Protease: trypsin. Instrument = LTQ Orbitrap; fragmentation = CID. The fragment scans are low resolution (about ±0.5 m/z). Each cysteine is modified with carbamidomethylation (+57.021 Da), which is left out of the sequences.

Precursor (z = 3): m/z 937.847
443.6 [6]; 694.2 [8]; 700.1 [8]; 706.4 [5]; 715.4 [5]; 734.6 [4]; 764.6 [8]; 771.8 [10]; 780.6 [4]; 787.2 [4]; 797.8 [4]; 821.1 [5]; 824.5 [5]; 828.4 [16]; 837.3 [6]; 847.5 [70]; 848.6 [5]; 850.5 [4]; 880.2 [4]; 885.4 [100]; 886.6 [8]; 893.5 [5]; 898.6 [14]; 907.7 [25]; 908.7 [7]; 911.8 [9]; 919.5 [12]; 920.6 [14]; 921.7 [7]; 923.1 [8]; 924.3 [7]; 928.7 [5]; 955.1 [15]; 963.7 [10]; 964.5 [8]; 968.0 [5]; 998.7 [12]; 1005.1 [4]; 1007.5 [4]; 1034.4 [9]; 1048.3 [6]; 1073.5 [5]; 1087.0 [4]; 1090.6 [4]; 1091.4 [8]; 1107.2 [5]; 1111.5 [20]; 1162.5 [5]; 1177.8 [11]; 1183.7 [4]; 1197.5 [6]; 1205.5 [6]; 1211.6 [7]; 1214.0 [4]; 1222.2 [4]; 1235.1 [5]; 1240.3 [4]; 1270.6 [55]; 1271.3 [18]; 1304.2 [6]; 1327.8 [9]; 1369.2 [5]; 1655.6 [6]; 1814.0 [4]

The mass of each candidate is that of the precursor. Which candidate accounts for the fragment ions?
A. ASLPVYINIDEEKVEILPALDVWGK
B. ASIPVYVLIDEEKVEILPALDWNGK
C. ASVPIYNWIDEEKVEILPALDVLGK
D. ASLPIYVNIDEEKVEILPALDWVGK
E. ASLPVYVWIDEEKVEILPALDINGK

A = ASLPVYINIDEEKVEILPALDVWGK. Matching the b and y ions to the spectrum gives 20 for A, 6 for B, 4 for C, 18 for D and 5 for E.

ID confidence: almost certain
Matched peaks:
885.4	y8
998.7	y9 +L
1111.5	y10 +I
734.6	y13²⁺ +KVE
1034.4	y18²⁺
1091.4	y19²⁺ +I
1222.2	y21²⁺ +VY
1270.6	y22²⁺ +P
847.5	y22³⁺
1814.0	b16
907.7	b16²⁺
963.7	b17²⁺ +L
1048.3	b19²⁺ +PA
1211.6	b22²⁺ +LDV
1197.5	b11-H2O
898.6	b16-H2O²⁺
955.1	b17-H2O²⁺
886.6	y8 isotope